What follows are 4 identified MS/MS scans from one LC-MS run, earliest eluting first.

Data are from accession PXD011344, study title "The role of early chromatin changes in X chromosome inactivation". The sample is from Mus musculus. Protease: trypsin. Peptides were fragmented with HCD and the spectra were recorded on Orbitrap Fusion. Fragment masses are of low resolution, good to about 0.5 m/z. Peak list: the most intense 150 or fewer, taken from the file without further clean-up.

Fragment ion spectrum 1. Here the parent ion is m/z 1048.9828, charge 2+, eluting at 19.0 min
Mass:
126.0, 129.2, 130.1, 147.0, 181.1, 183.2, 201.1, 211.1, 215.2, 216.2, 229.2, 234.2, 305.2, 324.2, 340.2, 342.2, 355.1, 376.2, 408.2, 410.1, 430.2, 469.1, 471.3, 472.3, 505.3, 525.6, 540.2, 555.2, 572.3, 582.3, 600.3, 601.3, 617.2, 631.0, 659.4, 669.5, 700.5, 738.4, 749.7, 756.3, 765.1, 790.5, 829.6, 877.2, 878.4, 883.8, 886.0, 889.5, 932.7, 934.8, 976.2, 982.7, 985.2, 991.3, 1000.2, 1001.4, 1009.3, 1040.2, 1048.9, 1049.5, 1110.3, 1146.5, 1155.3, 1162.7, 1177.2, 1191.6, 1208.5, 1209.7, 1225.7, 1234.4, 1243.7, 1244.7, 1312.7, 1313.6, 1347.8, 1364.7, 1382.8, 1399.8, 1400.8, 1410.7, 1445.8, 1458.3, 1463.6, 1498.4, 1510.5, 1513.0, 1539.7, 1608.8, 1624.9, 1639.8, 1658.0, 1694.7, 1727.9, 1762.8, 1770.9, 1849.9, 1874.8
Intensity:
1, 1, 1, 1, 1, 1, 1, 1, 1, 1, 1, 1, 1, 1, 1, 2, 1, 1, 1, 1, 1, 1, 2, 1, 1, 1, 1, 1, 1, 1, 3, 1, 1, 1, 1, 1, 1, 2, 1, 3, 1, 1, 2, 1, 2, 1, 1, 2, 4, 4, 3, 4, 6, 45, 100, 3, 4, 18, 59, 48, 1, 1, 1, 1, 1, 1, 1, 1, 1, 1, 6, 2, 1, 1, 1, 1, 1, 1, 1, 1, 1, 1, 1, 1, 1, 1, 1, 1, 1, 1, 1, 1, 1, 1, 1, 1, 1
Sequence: MPIEESS[+79.9663]PEKVREEAASK (prob. 85%); else MPIEES[+79.9663]SPEKVREEAASK (prob. 15%)
The doubt is over which residue is modified.
Precursor mass error: +0.6 ppm
Explained intensity: 41%
Peak assignments under the best match:
342.2 → b3
600.3 → b5
601.3 → b5+i
756.3 → b7-98
829.6 → y15-98^2
932.7 → b16^2
976.2 → b17^2
1000.2 → p-98^2
1040.2 → p-18^2
1209.7 → b11-98
1243.7 → y11
1244.7 → y11+i
1312.7 → y12-98
1313.6 → y12-98+i
1399.8 → y13-98
1400.8 → y13-98+i

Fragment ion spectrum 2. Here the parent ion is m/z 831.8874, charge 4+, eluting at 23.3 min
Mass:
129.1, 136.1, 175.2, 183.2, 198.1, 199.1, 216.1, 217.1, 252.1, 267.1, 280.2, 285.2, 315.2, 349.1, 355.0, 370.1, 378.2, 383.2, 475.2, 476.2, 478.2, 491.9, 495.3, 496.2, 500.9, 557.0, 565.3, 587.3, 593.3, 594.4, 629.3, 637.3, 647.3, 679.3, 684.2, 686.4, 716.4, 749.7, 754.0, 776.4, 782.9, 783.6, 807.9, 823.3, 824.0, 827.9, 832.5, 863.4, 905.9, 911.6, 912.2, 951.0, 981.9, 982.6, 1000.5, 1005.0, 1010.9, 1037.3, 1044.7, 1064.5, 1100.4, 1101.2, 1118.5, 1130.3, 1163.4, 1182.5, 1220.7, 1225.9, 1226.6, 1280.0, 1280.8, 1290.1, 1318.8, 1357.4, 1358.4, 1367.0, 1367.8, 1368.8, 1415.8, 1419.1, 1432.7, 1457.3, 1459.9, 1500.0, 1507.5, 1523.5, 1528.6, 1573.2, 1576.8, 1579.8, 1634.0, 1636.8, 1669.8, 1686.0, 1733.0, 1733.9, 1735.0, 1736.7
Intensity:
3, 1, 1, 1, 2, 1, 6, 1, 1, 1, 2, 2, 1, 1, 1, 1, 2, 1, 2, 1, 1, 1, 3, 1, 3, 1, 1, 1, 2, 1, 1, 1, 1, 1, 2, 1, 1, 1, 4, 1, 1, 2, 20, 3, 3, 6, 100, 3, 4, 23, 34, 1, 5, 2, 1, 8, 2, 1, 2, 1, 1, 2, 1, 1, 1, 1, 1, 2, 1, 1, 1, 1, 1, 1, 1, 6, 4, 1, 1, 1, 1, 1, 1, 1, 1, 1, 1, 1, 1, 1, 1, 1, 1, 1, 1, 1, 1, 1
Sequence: SKS[+79.9663]PIPGQSYLGTERPSSVSSVHSEGDYHR (prob. 95%)
Precursor mass error: -0.1 ppm
Explained intensity: 35%
Peak assignments:
175.2 → y1
198.1 → b2-18
216.1 → b2
285.2 → b3-98
383.2 → b3
475.2 → y3
476.2 → y3+i
495.3 → b5-98
496.2 → b5-98+i
500.9 → y8^2
565.3 → a5
593.3 → b5
594.4 → b5+i
629.3 → y5-18
647.3 → y5
776.4 → y6
863.4 → y7
911.6 → y25^3
912.2 → b26^3
981.9 → y27^3
1000.5 → y8
1037.3 → y28^3
1064.5 → b21-98^2
1100.4 → y20^2
1163.4 → b22^2
1367.0 → y25^2

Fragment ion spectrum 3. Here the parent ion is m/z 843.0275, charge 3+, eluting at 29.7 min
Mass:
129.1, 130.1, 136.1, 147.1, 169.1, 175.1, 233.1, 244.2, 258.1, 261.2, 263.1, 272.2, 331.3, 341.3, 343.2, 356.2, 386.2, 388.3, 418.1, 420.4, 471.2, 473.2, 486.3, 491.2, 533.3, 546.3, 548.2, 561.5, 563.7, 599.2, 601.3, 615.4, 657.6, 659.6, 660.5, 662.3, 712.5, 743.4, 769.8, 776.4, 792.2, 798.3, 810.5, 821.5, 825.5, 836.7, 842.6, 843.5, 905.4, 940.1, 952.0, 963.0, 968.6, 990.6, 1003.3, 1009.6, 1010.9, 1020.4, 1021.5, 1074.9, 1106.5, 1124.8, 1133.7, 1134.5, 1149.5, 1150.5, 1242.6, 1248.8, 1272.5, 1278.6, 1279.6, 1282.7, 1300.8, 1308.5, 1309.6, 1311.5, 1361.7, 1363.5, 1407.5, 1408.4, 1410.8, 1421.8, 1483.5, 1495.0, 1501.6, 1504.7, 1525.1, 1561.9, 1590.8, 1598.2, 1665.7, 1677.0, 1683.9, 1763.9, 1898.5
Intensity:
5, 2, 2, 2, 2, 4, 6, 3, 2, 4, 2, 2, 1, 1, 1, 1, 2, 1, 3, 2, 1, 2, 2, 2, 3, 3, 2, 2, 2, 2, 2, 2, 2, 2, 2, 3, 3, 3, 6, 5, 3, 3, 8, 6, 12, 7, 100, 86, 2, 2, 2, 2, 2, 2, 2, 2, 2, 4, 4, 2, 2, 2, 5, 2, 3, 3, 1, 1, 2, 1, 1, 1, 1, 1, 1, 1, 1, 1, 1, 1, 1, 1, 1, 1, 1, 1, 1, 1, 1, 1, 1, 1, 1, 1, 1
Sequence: M[+15.9949]LTEEKIEEEEEDENEDSGVR with an M+1 precursor (prob. 99%)
Explained intensity: 16%
Peak assignments:
175.1 → y1
233.1 → a2
261.2 → b2
331.3 → y3
418.1 → y4
473.2 → b4-18
491.2 → b4
533.3 → y5
662.3 → y6
776.4 → y7
836.7 → p-18^3
905.4 → y8
990.6 → b8
1009.6 → y17-18^2
1020.4 → y9
1133.7 → y19^2
1149.5 → y10
1150.5 → y10+i
1278.6 → y11
1407.5 → y12
1408.4 → y12+i
1665.7 → y14

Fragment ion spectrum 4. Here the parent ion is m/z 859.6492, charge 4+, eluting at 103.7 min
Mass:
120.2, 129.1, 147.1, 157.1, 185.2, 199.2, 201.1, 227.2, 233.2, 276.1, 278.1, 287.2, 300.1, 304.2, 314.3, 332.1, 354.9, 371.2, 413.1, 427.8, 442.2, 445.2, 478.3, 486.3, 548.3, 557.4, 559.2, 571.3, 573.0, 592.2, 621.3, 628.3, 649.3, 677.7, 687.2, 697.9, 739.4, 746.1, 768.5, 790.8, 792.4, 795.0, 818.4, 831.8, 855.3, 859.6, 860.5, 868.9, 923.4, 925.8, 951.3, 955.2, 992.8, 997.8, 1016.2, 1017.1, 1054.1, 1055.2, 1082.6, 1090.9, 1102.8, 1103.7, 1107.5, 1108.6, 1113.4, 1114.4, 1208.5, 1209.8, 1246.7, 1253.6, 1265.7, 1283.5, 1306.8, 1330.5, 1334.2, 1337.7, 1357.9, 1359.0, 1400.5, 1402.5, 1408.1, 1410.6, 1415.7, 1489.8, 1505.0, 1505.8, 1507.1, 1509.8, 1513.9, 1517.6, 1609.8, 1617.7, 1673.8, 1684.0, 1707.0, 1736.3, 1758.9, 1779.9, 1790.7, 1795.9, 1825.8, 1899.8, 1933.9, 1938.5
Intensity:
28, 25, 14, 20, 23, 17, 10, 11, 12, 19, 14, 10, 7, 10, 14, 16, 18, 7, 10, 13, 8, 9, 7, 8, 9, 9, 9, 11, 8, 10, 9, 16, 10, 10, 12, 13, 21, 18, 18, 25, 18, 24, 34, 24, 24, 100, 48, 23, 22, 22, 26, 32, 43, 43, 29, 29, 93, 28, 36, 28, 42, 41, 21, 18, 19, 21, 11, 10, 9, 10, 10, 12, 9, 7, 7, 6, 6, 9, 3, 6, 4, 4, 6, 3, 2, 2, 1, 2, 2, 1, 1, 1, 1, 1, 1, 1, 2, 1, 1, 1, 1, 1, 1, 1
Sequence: DRIGEGRACWSLGNAYTALGNHDQAM[+15.9949]HFAEK with an M+1 precursor (prob. 95%)
Explained intensity: 21%
Peak assignments:
120.2 → Imm-F
129.1 → y1-18
147.1 → y1
276.1 → y2
442.2 → b4
571.3 → b5
573.0 → b10^2
628.3 → b6
697.9 → y19^3
925.8 → b17^2
1054.1 → b29^3
1102.8 → y20^2
1107.5 → y30^3
1400.5 → y12
1402.5 → b26^2
1513.9 → y13